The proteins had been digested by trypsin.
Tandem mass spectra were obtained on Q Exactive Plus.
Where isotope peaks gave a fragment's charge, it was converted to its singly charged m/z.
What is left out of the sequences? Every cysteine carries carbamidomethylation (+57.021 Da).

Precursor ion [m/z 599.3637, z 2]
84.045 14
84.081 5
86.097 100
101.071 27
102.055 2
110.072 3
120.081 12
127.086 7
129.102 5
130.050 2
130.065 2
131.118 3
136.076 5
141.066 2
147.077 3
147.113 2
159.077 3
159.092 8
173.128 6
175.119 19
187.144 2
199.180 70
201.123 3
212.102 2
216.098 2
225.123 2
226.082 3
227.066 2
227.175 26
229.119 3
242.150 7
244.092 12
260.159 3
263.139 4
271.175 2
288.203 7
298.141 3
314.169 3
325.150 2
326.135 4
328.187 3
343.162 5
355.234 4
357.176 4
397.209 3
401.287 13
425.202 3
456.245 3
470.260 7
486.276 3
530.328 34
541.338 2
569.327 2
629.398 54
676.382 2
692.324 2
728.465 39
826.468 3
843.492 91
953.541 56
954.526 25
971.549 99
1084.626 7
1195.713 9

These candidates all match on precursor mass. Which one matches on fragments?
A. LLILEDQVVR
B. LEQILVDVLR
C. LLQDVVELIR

Option C: LLQDVVELIR.

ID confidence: 0.99
Fragment annotation: 86.097 -> Imm-L/I, 971.549 -> y8, 843.492 -> y7, 199.180 -> a2, 953.541 -> y8-H2O, 629.398 -> y5, 728.465 -> y6, 530.328 -> y4, 101.071 -> Imm-Q, 227.175 -> b2, 954.526 -> y8-NH3, 175.119 -> y1, 84.045 -> Imm-E-H2O, 401.287 -> y3, 244.092 -> int(QD), 470.260 -> b4, 288.203 -> y2, 242.150 -> int(LQ), 1084.626 -> y9, 343.162 -> int(QDV), 355.234 -> b3, 357.176 -> int(LQD), 201.123 -> int(VE-CO), 486.276 -> y8^2, 229.119 -> int(VE), 456.245 -> int(LQDV), 328.187 -> int(VVE), 314.169 -> int(DVV), 826.468 -> y7-NH3, 271.175 -> y2-NH3, 102.055 -> Imm-E, 216.098 -> int(QD-CO), 569.327 -> b5